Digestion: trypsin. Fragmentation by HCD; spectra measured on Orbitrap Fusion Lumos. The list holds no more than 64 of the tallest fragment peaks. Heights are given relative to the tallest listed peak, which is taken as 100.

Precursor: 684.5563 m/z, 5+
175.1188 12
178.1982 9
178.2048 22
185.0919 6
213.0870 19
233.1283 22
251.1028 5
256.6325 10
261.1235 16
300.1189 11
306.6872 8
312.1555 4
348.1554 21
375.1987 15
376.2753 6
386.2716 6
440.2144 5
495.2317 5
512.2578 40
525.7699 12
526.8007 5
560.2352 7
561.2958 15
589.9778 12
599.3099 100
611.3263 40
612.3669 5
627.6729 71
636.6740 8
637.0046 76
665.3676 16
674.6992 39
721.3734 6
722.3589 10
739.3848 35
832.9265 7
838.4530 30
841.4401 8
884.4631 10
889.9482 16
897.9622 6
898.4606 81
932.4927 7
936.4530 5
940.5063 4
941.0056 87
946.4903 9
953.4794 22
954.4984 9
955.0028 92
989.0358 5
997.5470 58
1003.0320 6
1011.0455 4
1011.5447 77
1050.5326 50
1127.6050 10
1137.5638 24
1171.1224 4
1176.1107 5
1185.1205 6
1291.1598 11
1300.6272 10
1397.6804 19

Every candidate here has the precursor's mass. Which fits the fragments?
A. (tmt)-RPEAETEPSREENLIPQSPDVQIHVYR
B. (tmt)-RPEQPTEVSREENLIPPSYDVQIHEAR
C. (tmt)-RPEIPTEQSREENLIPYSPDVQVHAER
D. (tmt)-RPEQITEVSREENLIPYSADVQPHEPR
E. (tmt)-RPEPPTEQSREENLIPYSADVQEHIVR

Best fit: C

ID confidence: 0.99
Peaks accounted for:
ion	m/z
y1+	175.1188
y3+	375.1987
y4+	512.2578
y4++	256.6325
y5+	611.3263
y6+	739.3848
y7+	838.4530
y8+	953.4794
y9+	1050.5326
y9++	525.7699
y10+	1137.5638
y11+	1300.6272
y12+	1397.6804
b1+	386.2716
b3+	612.3669
b3++	306.6872
b7++	526.8007
b12++	841.4401
b12+++	561.2958
b13++	898.4606
b13+++	599.3099
b14++	955.0028
b14+++	637.0046
b15++	1011.5447
b15+++	674.6992
b18++	1185.1205
b20++	1291.1598
y4-NH3+	495.2317
y6-H2O+	721.3734
y6-NH3+	722.3589
b12-NH3++	832.9265
b13-NH3++	889.9482
b14-NH3++	946.4903
b15-NH3++	1003.0320
b18-H2O++	1176.1107
int. SP	185.0919
int. PD	213.0870
int. PY-CO	233.1283
int. YS	251.1028
int. PY	261.1235
int. SPD	300.1189
int. PDV	312.1555
int. PYS	348.1554
int. PDVQ	440.2144
int. PYSPD	560.2352